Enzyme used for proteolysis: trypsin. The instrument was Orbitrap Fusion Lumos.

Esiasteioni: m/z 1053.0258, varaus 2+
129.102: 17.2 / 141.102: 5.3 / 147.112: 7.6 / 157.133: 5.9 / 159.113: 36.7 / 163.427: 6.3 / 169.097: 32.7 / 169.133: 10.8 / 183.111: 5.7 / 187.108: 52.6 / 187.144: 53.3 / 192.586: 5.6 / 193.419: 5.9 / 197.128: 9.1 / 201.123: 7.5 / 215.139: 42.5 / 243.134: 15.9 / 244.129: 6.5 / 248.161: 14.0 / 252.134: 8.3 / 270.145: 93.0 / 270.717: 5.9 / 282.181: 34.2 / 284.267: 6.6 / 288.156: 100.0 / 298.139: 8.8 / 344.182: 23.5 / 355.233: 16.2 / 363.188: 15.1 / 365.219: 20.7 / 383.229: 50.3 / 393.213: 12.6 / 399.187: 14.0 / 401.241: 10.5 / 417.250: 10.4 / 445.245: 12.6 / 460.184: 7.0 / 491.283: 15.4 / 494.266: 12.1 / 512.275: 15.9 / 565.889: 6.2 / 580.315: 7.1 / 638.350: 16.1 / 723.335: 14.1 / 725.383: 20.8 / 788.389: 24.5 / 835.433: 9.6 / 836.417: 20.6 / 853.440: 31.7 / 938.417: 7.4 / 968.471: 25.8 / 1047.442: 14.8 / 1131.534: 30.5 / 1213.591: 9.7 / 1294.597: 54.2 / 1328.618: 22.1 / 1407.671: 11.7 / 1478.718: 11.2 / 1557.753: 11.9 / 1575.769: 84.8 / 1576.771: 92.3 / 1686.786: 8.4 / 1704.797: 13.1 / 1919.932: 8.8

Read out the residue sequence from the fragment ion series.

Converting the precursor at m/z 1053.0258 (2+) to neutral mass gives 2104.037 Da.

Series: y; read from: C-terminus; start: water plus a proton (19.018):
y1 147.112: +128.094 = K
y2 248.161: +101.049 = T
y3 363.188: +115.027 = D
y4 491.283: +128.095 = K
y5 638.350: +147.067 = F
y6 725.383: +87.033 = S
y7 853.440: +128.057 = Q
y8 968.471: +115.031 = D
y9 1131.534: +163.063 = Y
y10 1294.597: +163.063 = Y
y11 1407.671: +113.074 = L/I
y12 1478.718: +71.047 = A
y13 1575.769: +97.051 = P
Spacing between the final y ion and MH+: 529.28 = unidentified residues

The b ions, taken from the N-terminus, build up from a proton (1.007):
b2 187.108: +186.101 = a gap consistent with S + V
b3 288.156: +101.048 = T
b4 401.241: +113.085 = L/I

Across the two ladders, b 401.241 to the complement of y 1575.769: 129.04 = E

The steps fix [186.101]TLEPALYYDQSFKDTK, where a mass stands for residues that they leave open. I and L are not distinguished.

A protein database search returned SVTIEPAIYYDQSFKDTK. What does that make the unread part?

- SV: calculated 186.100, observed 186.101
The peptide's calculated mass is 2104.036 Da.

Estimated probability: 99%
Interpreted peaks: y1-H2O = 129.102, y1 = 147.112, a2 = 159.113, b2-H2O = 169.097, int. VT-H2O = 183.111, b2 = 187.108, int. TI-CO = 187.144, int. TI-H2O = 197.128, int. VT = 201.123, int. TI = 215.139, int. IE = 243.134, int. KD = 244.129, y2 = 248.161, b3-H2O = 270.145, int. PAI = 282.181, b3 = 288.156, int. EPA = 298.139, int. TIE = 344.182, y3 = 363.188, b4-H2O = 383.229, b4 = 401.241, int. PAIY = 445.245, y4 = 491.283, b5-H2O = 512.275, y5 = 638.350, int. PAIYYD = 723.335, y6 = 725.383, y13^2 = 788.389, y7-H2O = 835.433, y7-NH3 = 836.417, y7 = 853.440, y8 = 968.471, y9 = 1131.534, y10 = 1294.597, y11 = 1407.671, y12 = 1478.718, y13-H2O = 1557.753, y13 = 1575.769, y13+i = 1576.771